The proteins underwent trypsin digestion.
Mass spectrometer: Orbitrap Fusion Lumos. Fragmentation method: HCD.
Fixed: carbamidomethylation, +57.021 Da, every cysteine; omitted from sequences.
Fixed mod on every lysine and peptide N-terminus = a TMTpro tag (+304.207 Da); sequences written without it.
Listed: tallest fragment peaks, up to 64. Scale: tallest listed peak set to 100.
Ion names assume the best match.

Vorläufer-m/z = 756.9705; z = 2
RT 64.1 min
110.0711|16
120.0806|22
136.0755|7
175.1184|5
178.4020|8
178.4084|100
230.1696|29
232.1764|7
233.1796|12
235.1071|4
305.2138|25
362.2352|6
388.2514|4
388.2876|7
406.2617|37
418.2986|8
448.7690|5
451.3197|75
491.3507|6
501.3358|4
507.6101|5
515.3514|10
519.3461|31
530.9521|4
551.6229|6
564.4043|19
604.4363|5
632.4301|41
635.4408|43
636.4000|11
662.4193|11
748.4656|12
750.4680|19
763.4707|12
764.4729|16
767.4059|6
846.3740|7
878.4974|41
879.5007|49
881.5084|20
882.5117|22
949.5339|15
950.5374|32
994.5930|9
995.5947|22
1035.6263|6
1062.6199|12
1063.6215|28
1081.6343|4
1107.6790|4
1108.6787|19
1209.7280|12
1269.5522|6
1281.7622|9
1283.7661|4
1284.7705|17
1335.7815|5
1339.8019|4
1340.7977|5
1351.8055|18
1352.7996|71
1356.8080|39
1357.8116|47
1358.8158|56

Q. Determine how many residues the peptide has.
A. 8 residues in total.

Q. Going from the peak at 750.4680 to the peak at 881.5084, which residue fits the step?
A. The residue matching the gap of 131.0404 is methionine (M), residue mass 131.0405.

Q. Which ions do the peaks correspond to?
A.
451.3197	y1 +K
564.4043	y2 +L
635.4408	y3 +A
750.4680	y4 +D
881.5084	y5 +M
994.5930	y6 +L
1107.6790	y7 +L
406.2617	b1 +T
519.3461	b2 +L
632.4301	b3 +L
763.4707	b4 +M
878.4974	b5 +D
949.5339	b6 +A
1062.6199	b7 +L
501.3358	b2-H2O
491.3507	a2
604.4363	a3
305.2138	whole tag
882.5117	y5 13C

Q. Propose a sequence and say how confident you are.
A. TLLMDALK
Match confidence: secure, 99%
Could also be: nothing close

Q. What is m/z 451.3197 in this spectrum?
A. At m/z 451.3197: y1, corresponding to the last residue (K), charge 1+.

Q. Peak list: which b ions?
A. b1, b2, b3, b4, b5, b6 and b7.

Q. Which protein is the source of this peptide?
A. RNA N(6)-adenosine-methyltransferase METTL16 (METTL16, Q86W50), residues 164 to 171.